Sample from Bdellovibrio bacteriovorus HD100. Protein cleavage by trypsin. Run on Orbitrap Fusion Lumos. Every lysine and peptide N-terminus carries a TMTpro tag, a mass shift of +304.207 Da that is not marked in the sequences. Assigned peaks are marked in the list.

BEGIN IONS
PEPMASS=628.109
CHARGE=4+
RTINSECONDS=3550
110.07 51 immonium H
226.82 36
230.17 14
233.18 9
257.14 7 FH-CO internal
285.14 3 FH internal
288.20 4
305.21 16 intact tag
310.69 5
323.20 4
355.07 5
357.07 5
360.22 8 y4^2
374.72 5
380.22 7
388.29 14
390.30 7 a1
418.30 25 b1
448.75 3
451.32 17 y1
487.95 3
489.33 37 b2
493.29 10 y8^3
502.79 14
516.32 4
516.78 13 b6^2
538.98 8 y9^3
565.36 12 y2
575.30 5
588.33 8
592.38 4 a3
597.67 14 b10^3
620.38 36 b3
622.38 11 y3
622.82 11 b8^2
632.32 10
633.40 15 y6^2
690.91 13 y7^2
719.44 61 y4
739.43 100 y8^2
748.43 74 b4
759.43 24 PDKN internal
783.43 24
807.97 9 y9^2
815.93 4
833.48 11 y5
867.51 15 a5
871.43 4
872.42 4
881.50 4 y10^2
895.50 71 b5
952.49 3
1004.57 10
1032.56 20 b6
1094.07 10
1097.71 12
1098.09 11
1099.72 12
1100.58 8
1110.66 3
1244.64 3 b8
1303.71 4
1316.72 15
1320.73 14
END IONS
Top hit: LAMQFHPDKNPGNK
Certainty: secure
Calculated monoisotopic mass: 2508.4093 Da
Explained intensity: 71%
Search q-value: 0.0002
Protein's organism: Bdellovibrio bacteriovorus
Order taken from the database: none